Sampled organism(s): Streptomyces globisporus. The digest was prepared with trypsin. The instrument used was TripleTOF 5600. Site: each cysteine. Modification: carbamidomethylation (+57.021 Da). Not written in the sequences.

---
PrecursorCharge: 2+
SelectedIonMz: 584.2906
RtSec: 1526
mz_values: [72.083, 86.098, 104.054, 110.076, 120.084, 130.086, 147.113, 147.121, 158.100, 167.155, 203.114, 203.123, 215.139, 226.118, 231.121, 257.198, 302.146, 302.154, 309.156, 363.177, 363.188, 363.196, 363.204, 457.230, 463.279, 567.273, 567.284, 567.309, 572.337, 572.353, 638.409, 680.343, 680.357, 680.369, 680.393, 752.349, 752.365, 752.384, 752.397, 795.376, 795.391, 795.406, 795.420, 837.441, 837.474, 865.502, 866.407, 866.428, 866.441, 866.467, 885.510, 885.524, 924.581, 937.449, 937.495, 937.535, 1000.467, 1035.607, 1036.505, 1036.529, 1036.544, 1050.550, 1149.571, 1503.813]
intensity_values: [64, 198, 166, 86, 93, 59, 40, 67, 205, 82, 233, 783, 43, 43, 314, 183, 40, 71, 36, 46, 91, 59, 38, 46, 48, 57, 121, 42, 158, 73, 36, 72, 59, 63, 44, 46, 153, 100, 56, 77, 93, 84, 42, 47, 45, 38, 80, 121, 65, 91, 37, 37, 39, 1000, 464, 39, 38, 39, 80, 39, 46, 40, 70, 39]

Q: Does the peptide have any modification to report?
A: No.

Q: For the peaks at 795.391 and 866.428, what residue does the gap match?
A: Gap of 71.037 observed, consistent with residue mass 71.037 for alanine (A).

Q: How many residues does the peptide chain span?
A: Number of residues: 11.

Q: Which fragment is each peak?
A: 72.083 [Imm-V]; 86.098 [Imm-L/I]; 104.054 [Imm-M]; 130.086 [y1-NH3]; 147.113 [y1]; 203.123 [a2]; 302.154 [b3]; 363.188 [y3]; 567.273 [y5]; 680.357 [y6]; 795.391 [y7]; 866.428 [y8]; 1036.529 [y10]

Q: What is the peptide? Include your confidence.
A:
  MVAADLGFSEK [99%]

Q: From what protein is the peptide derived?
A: ABC transporter, substrate-binding protein (Cluster 3, basic aa/glutamine/opines) (SGL43_05195, A0ABN8V5W0), residues 102 to 112 (other genes whose proteins hold it: 1).